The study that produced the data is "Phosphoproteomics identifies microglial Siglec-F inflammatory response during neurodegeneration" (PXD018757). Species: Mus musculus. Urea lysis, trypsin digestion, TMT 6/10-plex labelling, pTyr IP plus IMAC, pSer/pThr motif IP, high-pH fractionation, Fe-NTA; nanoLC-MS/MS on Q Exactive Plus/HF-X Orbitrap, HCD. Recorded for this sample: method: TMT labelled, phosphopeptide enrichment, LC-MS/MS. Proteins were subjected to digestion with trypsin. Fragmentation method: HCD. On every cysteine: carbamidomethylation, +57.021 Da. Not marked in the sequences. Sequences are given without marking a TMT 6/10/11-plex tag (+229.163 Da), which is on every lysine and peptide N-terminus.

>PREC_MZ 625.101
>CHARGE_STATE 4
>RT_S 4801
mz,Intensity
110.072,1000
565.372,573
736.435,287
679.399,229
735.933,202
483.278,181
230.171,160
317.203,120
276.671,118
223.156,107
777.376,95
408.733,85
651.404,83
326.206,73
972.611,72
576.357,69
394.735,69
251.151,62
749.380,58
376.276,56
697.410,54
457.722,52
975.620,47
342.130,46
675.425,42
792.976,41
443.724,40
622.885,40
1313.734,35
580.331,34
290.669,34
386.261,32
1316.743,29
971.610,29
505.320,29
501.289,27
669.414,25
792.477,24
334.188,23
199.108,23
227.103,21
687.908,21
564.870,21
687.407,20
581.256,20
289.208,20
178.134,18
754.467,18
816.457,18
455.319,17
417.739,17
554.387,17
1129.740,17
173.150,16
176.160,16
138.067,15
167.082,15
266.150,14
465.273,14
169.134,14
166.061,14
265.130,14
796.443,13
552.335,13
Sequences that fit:
- SPS(ph)PVHLPEDPKVAEK - 98%
Theoretical neutral mass: 2496.3598 Da; Matched intensity: 81%; Bond coverage: 12 of 15; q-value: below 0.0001; Organism: Mus musculus; Observed mass: 2496.375 Da; Residues whose order the peaks leave open: P2-S3, P4-V5, P11-K12
Ions assigned: y1 (376.28), y2 (505.32), y3 (576.36), y4 (675.43), y6 (1129.74), y6^2+ (565.37), y7^2+ (622.89), y8^2+ (687.41), y9^2+ (735.93), y10^2+ (792.48), b1 (317.20), b3 (581.26), b5 (777.38), b6^2+ (457.72), b3-H3PO4 (483.28), b4-H3PO4 (580.33), b5-H3PO4 (679.40), b6-H3PO4 (816.46), b6-H3PO4^2+ (408.73), b7-H3PO4^2+ (465.27), a1 (289.21), a2 (386.26), a5 (749.38), int PE-CO (199.11), int HL-CO (223.16), int PE (227.10), int HL (251.15), int PVH (334.19), int PED (342.13), int PK (455.32), int PKV (554.39), int DPKV (669.41), int PKVAE (754.47), int PEDPK (796.44), imm. H (110.07), cleaved tag (230.17), y8^2+ 13C (687.91), y9^2+ 13C (736.44), y10^2+ 13C (792.98)